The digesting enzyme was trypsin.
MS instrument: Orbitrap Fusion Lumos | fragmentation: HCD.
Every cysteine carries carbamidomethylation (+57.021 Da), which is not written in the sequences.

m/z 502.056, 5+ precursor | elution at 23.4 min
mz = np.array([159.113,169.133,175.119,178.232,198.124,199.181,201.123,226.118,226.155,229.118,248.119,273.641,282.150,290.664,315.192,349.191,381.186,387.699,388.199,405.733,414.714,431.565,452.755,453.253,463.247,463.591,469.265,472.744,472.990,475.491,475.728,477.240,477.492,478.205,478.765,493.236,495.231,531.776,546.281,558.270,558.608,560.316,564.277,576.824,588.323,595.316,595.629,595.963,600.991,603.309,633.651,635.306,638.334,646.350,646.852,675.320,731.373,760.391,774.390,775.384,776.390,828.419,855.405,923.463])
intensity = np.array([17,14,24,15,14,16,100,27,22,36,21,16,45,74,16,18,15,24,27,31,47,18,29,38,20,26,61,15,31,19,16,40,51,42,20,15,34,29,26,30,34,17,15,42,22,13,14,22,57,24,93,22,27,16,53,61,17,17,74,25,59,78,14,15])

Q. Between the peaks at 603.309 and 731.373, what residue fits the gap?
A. The step is 128.064; glutamine (Q) has residue mass 128.059 and matches it.

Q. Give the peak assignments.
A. 175.119 y1+; 546.281 y4+; 603.309 y5+; 731.373 y6+; 828.419 y7+; 414.714 y7++; 478.765 y8++; 576.824 y10++; 558.608 y14+++; 633.651 y16+++; 381.186 b3+; 495.231 b4+; 248.119 b4++; 226.118 b2-H2O+; 478.205 b4-NH3+

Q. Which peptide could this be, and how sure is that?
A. KDHNIPQES[+79.9663]PKPVKPQGELER
Posterior probability: 0.99
Not ruled out: none